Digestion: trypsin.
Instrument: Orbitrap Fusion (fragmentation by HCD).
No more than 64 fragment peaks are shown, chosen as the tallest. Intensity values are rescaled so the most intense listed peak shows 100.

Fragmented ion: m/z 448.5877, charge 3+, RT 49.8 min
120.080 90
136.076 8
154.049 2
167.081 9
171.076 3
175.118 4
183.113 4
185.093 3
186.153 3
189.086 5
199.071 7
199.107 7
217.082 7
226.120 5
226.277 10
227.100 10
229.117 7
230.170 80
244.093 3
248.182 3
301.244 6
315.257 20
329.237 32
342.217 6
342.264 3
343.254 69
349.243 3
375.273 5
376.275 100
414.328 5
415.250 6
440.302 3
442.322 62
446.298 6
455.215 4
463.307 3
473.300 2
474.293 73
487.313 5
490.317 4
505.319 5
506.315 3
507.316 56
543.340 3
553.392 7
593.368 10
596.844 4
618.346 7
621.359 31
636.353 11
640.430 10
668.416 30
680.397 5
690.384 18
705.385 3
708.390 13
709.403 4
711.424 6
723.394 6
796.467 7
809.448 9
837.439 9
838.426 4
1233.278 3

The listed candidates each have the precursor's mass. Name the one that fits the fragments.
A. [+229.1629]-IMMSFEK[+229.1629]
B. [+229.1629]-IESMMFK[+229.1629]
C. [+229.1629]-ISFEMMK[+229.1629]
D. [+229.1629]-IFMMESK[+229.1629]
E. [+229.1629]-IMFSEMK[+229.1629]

The peptide is [+229.1629]-IMFSEMK[+229.1629] (E). Matching b and y ions: 4 for A, 2 for B, 4 for C, 6 for D and 9 for E.

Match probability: 99%
Fragment assignments: y(1) at 376.28 | immonium F at 120.08 | intact tag at 230.17 | b(2) at 474.29 | b(1) at 343.25 | y(2) at 507.32 | b(3) at 621.36 | a(1) at 315.26 | b(4)-H2O at 690.38 | b(4) at 708.39 | y(3) at 636.35 | a(3) at 593.37 | b(5) at 837.44 | internal-SE at 217.08 | internal-SE-H2O at 199.07 | y(3)-H2O at 618.35 | a(2) at 446.30 | y(4) at 723.39 | a(4) at 680.40 | internal-SE-CO at 189.09 | y(4)-H2O at 705.39